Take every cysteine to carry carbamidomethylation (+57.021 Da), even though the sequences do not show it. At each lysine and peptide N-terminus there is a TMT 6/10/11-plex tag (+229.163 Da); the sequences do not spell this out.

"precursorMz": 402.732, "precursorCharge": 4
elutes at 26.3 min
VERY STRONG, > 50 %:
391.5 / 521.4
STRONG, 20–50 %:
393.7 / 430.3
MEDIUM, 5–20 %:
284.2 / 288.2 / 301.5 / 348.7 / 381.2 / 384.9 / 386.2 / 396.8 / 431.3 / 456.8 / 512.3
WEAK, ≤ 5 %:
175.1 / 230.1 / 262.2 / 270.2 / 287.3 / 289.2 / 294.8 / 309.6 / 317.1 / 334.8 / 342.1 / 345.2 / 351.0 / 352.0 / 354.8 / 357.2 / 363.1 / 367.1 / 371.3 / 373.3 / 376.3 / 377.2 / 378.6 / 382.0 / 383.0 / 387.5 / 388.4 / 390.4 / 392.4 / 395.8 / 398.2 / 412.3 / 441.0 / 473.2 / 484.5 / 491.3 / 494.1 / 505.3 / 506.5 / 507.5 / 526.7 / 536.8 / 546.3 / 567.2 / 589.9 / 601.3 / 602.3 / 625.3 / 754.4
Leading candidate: SIHEIPREELR
Confidence: confident
Molecular formula: C67[13C]4H119N20[15N]O21 | Bond coverage: 6 of 10 | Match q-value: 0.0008 | Stretches of unproven order: I5-E9
Ions assigned:
521.4  y8++
430.3  b2+
393.7  y9+++
456.8  y7++
348.7  b4++
284.2  b3++
288.2  y2+
512.3  y8-H2O++
431.3  b2+ iso1
317.1  b1+
270.2  y2-H2O+
589.9  y9++
175.1  y1+

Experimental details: This one is from Homo sapiens. Sample details: run type: fraction series; strain: Jurkat; material: cells; health: T-cell acute lymphoblastic leukemia cell line; time: 4 hours; tmt channels: vehicle (DMSO) x3, ALV1 1 µM, ALV2 1 µM; fraction: 5. Peptides were produced with trypsin as the protease. Measured on Orbitrap Fusion Lumos (CID). MS2 resolution: low (0.5 m/z tolerance).